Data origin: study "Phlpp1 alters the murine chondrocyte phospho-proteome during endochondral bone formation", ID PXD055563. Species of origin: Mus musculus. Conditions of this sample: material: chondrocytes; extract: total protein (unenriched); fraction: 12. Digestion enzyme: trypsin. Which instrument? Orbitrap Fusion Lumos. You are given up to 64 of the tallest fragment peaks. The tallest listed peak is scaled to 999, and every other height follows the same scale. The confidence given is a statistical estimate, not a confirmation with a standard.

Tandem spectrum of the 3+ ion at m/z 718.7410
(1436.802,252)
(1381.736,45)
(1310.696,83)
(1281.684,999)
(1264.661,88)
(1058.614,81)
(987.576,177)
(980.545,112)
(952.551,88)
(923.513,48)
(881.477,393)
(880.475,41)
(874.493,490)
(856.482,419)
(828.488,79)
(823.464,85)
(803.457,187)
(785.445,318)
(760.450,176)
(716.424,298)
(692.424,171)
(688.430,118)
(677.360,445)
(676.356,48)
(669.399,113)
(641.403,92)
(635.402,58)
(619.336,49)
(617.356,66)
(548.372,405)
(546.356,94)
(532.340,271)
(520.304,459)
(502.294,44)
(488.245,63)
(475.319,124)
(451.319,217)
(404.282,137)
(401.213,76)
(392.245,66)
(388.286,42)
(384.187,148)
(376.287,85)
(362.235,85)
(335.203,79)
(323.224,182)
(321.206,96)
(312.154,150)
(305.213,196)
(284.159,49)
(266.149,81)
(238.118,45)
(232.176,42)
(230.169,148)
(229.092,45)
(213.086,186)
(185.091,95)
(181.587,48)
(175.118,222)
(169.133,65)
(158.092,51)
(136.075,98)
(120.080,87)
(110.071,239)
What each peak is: 451.319 is y1, 548.372 is y2, 635.402 is y3, 692.424 is y4, 823.464 is y5, 392.245 is b1, 520.304 is b2, 617.356 is b3, 716.424 is b4, 803.457 is b5, 874.493 is b6, 987.576 is b7, 1058.614 is b8, 502.294 is b2-H2O, 785.445 is b5-H2O, 856.482 is b6-H2O, 688.430 is a4, 266.149 is PVS-H2O internal, 284.159 is PVS internal, 305.213 is tag ion
Possible identities:
1. (tmtpro)-SQPVSAIATTAMGSPK(tmtpro), probability 99%
Molecular formula: C81[13C]14H162N20[15N]4O29S | Precursor error: +0.0 ppm | Share of listed intensity explained: 39% | Bond coverage: 13 of 15 | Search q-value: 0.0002 | Neutral mass: 2153.201 Da | Residues the ladder does not order: T9-A11
Likely also present: (tmtpro)-GIAVDYLPER/2 at m/z 718.91, with 175.118 is y1, 401.213 is y3, 475.319 is b2, 546.356 is b3, 677.360 is y5, 760.450 is b5, 923.513 is b6